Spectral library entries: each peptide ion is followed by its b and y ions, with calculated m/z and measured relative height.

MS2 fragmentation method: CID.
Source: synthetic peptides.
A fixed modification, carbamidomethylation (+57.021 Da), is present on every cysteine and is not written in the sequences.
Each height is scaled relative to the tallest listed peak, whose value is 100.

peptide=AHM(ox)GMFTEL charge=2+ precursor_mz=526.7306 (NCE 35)
209.103  4 b2
261.145  13 y2
346.138  1 b6(2+)
356.139  1 b3
362.192  12 y3
396.662  26 b7(2+)
413.160  20 b4
461.183  100 b8(2+)
491.212  4 y8(2+)
509.261  41 y4
544.201  19 b5
640.301  1 y5
691.269  22 b6
697.323  1 y6
792.317  53 b7
844.358  7 y7
921.359  76 b8

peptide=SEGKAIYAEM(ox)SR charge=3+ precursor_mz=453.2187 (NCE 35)
175.119  2 y1
205.097  1 y3(2+)
217.082  24 b2
237.121  2 b5(2+)
262.151  10 y2
269.618  5 y4(2+)
274.103  1 b3
293.663  3 b6(2+)
305.137  22 y5(2+)
375.195  19 b7(2+)
386.668  34 y6(2+)
402.198  5 b4
409.186  22 y3
410.714  21 b8(2+)
473.235  1 b5
475.235  8 b9(2+)
478.729  1 y8(2+)
538.229  42 y4
542.776  2 y9(2+)
548.753  5 b10(2+)
571.287  100 y10(2+)
586.320  26 b6
592.269  2 b11(2+)
609.266  39 y5
749.383  16 b7
772.329  7 y6
820.420  5 b8
885.413  1 y7
949.463  1 b9
956.451  1 y8
1096.498  1 b10

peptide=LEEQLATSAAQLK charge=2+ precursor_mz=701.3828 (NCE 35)
243.134  10 b2
260.197  9 y2
309.184  1 y6(2+)
372.177  10 b3
388.255  15 y3
395.227  1 y8(2+)
459.293  31 y4
500.235  16 b4
515.798  1 y10(2+)
530.330  28 y5
580.320  17 y11(2+)
613.319  51 b5
617.362  53 y6
644.841  3 y12(2+)
684.356  41 b6
718.409  78 y7
785.404  19 b7
789.446  100 y8
872.436  10 b8
902.531  33 y9
943.473  10 b9
1014.510  13 b10
1030.589  16 y10
1142.569  17 b11
1159.632  17 y11
1255.653  16 b12
1288.674  1 y12

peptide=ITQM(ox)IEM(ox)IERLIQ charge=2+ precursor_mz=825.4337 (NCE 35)
260.160  1 y2
343.198  1 b3
373.245  1 y3
386.240  1 y6(2+)
490.233  1 b4
524.279  1 y8(2+)
529.346  4 y4
603.317  1 b5
639.315  44 b10(2+)
654.339  1 y10(2+)
658.388  2 y5
695.857  100 b11(2+)
718.368  1 y11(2+)
732.360  1 b6
752.399  48 b12(2+)
771.472  1 y6
879.395  1 b7
918.508  1 y7
992.479  1 b8
1047.550  2 y8
1121.522  3 b9
1160.634  1 y9
1277.623  3 b10
1307.670  1 y10
1390.707  6 b11
1503.791  9 b12

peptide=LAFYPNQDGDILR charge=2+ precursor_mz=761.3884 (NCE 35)
288.203  1 y2
332.197  13 b3
401.287  2 y3
408.714  1 y7(2+)
465.736  1 y8(2+)
495.260  10 b4
514.262  18 y9(2+)
516.314  1 y4
573.336  4 y5
592.313  1 b5
595.794  31 y10(2+)
669.328  28 y11(2+)
688.362  5 y6
704.846  3 y12(2+)
706.356  2 b6
816.421  2 y7
834.414  1 b7
930.464  3 y8
949.441  2 b8
1006.463  1 b9
1027.517  100 y9
1121.490  3 b10
1190.580  13 y10
1234.574  1 b11
1337.648  2 y11
1347.658  2 b12

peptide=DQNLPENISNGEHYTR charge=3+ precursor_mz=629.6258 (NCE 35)
220.119  1 y3(2+)
244.093  43 b2
276.167  2 y2
288.648  2 y4(2+)
353.169  1 y5(2+)
358.136  49 b3
381.680  4 y6(2+)
438.702  2 y7(2+)
439.230  15 y3
471.220  100 b4
568.273  2 b5
576.289  5 y4
697.315  1 b6
705.331  2 y5
762.353  7 y6
806.355  2 b14(2+)
811.358  2 b7
856.879  1 b15(2+)
876.396  1 y7
886.422  1 y15(2+)
924.442  4 b8
963.428  1 y8
1011.474  4 b9
1076.512  1 y9
1190.555  1 y10
1311.581  1 b12

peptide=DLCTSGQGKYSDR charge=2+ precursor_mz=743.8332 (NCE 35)
229.118  3 b2
290.146  3 y2
363.182  1 y6(2+)
377.178  14 y3
389.149  15 b3
427.212  1 y7(2+)
455.723  3 y8(2+)
474.216  1 b9(2+)
490.197  4 b4
499.239  8 y9(2+)
540.241  50 y4
549.762  19 y10(2+)
577.229  3 b5
599.264  2 b11(2+)
629.778  95 y11(2+)
634.250  3 b6
668.336  13 y5
686.320  100 y12(2+)
725.358  70 y6
762.309  4 b7
819.330  4 b8
853.416  13 y7
910.438  52 y8
947.425  4 b9
997.470  53 y9
1098.517  53 y10
1110.488  12 b10
1197.521  4 b11
1258.548  7 y11
1312.547  25 b12
1371.632  1 y12